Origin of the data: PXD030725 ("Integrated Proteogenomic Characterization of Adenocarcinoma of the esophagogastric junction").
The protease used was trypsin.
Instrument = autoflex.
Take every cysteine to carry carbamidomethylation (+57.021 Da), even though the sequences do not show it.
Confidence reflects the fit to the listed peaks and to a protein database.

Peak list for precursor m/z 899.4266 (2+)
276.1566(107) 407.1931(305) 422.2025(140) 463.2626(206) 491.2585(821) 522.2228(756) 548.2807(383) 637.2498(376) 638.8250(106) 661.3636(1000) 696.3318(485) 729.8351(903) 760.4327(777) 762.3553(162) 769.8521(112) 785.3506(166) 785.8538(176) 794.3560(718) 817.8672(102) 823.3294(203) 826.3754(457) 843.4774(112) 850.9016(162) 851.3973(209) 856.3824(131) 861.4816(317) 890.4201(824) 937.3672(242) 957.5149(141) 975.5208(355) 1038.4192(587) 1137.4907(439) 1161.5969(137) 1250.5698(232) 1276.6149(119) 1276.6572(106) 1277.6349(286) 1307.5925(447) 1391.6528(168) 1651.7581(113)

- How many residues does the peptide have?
  15 residues long.

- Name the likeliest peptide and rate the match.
    PIEHGIITNWDDMEK (99%)

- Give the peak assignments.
  - 276.16: y2+
- 407.19: y3+
- 522.22: y4+
- 637.25: y5+
- 638.83: b11++
- 696.33: b12++
- 729.84: y12++
- 760.43: b7+
- 785.35: y13-H2O++
- 785.85: y13-NH3++
- 794.36: y13++
- 817.87: b14-NH3++
- 823.33: y6+
- 826.38: b14++
- 843.48: b8-H2O+
- 850.90: y14++
- 851.40: y14++ 13C
- 861.48: b8+
- 890.42: parent-H2O++
- 937.37: y7+
- 957.51: b9-H2O+
- 975.52: b9+
- 1038.42: y8+
- 1161.60: b10+
- 1276.61: b11+
- 1391.65: b12+
- 1651.76: b14+

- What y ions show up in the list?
  y2, y3, y4, y5, y6, y7, y8, y12, y13 and y14.